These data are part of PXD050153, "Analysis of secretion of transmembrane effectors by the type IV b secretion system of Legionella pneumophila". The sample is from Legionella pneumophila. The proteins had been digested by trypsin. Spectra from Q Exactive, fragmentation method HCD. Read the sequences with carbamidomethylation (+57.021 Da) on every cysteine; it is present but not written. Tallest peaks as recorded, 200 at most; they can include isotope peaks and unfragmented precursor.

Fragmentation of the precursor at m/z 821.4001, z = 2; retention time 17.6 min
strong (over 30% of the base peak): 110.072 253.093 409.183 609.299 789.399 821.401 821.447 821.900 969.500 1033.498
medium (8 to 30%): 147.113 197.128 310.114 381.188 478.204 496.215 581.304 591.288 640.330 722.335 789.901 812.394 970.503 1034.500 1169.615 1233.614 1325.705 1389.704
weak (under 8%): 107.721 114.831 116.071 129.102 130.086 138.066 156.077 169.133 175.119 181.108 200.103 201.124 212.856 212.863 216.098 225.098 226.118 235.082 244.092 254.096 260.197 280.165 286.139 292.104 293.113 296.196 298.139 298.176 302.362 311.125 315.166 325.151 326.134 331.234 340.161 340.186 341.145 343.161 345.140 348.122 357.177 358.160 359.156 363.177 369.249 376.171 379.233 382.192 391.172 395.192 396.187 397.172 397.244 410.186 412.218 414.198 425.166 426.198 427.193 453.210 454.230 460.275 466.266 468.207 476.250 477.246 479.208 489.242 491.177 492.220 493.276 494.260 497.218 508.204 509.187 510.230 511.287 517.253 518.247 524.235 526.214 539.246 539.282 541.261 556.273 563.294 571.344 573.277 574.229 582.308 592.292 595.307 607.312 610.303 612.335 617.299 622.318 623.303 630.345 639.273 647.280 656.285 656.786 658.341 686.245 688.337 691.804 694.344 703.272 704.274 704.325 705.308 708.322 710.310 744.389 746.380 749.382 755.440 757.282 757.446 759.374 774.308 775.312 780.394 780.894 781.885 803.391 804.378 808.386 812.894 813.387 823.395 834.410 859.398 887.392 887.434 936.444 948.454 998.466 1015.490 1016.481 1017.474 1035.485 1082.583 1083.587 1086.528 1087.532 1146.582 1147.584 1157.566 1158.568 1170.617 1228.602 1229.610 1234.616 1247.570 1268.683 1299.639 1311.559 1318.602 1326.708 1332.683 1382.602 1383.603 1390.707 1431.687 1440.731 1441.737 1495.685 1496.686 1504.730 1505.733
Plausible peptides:
* HDGVSLPQNSM(+15.99)EAIK: 0.99
PTMs: oxidation on M11 | Theoretical neutral mass: 1640.7828 Da | Cleavages seen: 14 of 14 | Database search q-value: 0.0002 | Observed mass: 1640.786 Da | Specificity: one end was not made by the enzyme
Fragment assignments: {"110.072": "immonium H", "129.102": "y1-H2O", "130.086": "y1-NH3", "147.113": "y1", "201.124": "internal SL", "225.098": "a2", "226.118": "internal PQ", "235.082": "b2-H2O", "253.093": "b2", "254.096": "b2 isotope", "260.197": "y2", "280.165": "internal SLP-H2O", "292.104": "b3-H2O", "298.176": "internal SLP", "310.114": "b3", "331.234": "y3", "340.161": "internal PQN", "348.122": "internal M(+15.99)EA", "359.156": "internal DGVS", "381.188": "a4", "382.192": "a4 isotope", "391.172": "b4-H2O", "396.187": "y7-NH3 2+", "397.244": "internal VSLP", "409.183": "b4", "410.186": "b4 isotope", "427.193": "internal PQNS", "460.275": "y4", "478.204": "b5-H2O", "479.208": "b5-H2O isotope", "496.215": "b5", "497.218": "b5 isotope", "517.253": "y9 2+", "518.247": "b10 2+", "574.229": "internal PQNSM(+15.99)", "581.304": "a6", "582.308": "a6 isotope", "591.288": "b6-H2O", "592.292": "b6-H2O isotope", "607.312": "y5", "609.299": "b6", "610.303": "b6 isotope", "630.345": "y6-CH4SO", "647.280": "b12-H2O 2+", "656.285": "b12 2+", "656.786": "b12 2+ isotope", "688.337": "b7-H2O", "691.804": "b13 2+", "694.344": "y6", "703.272": "internal PQNSM(+15.99)E", "704.274": "internal PQNSM(+15.99)E isotope", "744.389": "y7-CH4SO", "789.399": "p-CH4SO 2+", "789.901": "p-CH4SO 2+ isotope", "808.386": "y7", "812.394": "p-H2O 2+", "812.894": "p-H2O 2+ isotope", "821.401": "p 2+", "821.900": "p 2+ isotope", "834.410": "b8", "936.444": "y8", "948.454": "b9", "969.500": "y9-CH4SO", "970.503": "y9-CH4SO isotope", "1015.490": "y9-H2O", "1033.498": "y9", "1034.500": "y9 isotope", "1035.485": "b10", "1082.583": "y10-CH4SO", "1083.587": "y10-CH4SO isotope", "1146.582": "y10", "1147.584": "y10 isotope", "1169.615": "y11-CH4SO", "1170.617": "y11-CH4SO isotope", "1233.614": "y11", "1234.616": "y11 isotope", "1247.570": "b12-CH4SO", "1268.683": "y12-CH4SO", "1311.559": "b12", "1318.602": "b13-CH4SO", "1325.705": "y13-CH4SO", "1326.708": "y13-CH4SO isotope", "1332.683": "y12", "1382.602": "b13", "1383.603": "b13 isotope", "1389.704": "y13", "1390.707": "y13 isotope", "1431.687": "b14-CH4SO", "1440.731": "y14-CH4SO", "1441.737": "y14-CH4SO isotope", "1495.685": "b14", "1496.686": "b14 isotope", "1504.730": "y14", "1505.733": "y14 isotope"}